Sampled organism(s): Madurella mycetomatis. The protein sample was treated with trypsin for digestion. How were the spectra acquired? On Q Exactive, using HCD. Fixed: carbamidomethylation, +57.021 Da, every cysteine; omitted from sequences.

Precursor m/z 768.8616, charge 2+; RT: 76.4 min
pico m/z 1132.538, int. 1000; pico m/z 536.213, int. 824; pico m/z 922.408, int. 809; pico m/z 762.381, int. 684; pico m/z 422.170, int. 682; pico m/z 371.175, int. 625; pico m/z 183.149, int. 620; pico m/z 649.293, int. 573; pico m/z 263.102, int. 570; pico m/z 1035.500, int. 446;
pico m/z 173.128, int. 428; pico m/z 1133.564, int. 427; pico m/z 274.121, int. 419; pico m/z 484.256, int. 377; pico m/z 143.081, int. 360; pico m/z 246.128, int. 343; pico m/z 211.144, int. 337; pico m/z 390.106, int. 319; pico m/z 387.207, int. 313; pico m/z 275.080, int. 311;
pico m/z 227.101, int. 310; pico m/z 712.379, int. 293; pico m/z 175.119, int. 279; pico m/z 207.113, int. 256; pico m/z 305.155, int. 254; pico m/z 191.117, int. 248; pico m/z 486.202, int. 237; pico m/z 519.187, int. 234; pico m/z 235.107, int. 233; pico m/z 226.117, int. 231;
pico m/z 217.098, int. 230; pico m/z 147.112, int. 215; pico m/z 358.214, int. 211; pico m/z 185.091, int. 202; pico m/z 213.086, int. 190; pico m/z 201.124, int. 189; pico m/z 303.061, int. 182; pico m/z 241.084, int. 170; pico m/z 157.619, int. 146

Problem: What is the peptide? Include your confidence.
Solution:
1. AAFDPLCLLNCDK [99%]

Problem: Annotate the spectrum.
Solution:
b2+	143.081
y1+	147.112
int. PLC	371.175
int. LCL	387.207
int. NCD	390.106
y3+	422.170
int. PLCL	484.256
int. DPLC	486.202
y4-NH3+	519.187
y4+	536.213
y5+	649.293
y6+	762.381
y7+	922.408
y8+	1035.500
y9+	1132.538

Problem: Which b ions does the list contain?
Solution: b2.

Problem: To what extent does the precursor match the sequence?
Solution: The deviation from the calculated m/z of 768.8629 is -1.7 ppm.

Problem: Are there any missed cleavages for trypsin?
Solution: It has none.